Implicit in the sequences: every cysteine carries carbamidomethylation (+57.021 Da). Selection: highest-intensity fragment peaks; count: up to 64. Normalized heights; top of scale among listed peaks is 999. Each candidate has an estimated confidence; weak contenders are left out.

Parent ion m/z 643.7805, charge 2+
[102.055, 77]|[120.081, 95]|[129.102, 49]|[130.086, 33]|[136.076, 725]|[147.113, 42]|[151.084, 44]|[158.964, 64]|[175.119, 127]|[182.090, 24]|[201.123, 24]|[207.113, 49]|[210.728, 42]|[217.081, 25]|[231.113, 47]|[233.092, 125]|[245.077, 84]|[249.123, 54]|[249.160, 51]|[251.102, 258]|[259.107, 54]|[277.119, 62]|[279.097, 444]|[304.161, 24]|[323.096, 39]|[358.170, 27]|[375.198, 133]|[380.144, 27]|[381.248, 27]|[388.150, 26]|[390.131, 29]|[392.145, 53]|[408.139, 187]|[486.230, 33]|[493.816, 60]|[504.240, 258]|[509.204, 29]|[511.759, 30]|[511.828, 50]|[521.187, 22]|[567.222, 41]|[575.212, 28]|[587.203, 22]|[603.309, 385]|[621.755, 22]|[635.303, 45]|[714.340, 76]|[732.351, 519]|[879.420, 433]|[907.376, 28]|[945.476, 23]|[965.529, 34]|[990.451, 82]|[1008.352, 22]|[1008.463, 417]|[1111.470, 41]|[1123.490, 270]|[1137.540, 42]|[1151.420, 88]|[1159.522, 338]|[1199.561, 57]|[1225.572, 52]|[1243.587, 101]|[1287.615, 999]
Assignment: YDEFEVEAER, 0.99
Elemental formula: C56H79N13O22
Calculated monoisotopic mass: 1285.5463 Da
Precursor error: +0.1 ppm
Cleavages seen: 9 of 9
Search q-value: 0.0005
Source protein: succinate dehydrogenase (sdhB, A0A2K5APY3)
Interpreted peaks: E immonium = 102.055, F immonium = 120.081, Y immonium = 136.076, y1 = 175.119, internal-DE-28 = 217.081, internal-DE = 245.077, internal-EF-28 = 249.123, a2 = 251.102, internal-EF-18 = 259.107, internal-EF = 277.119, b2 = 279.097, y2 = 304.161, y3-17 = 358.170, y3 = 375.198, a3 = 380.144, b3-18 = 390.131, internal-DEF = 392.145, b3 = 408.139, y4-18 = 486.230, y4 = 504.240, internal-DEFE = 521.187, y5 = 603.309, y6-18 = 714.340, y6 = 732.351, y7 = 879.420, y8-18 = 990.451, y8 = 1008.463, y9 = 1123.490

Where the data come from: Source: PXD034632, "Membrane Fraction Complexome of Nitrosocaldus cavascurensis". The sample is from Candidatus Nitrosocaldus cavascurensis. Sample conditions: material: cell membrane fraction; medium: freshwater medium with 1 mM ammonium chloride and 1 mM pyruvate; setting: bioreactor batch culture at 68 °C, pH 7.0; extract: n-dodecyl-beta-D-maltoside solubilized membrane proteins, blue-native PAGE gel bands. Enzymatic digestion was performed using trypsin. The spectra were recorded on Q Exactive HF. These are deconvoluted peaks, so an ion of higher charge, the precursor included, can appear at its 1+ m/z.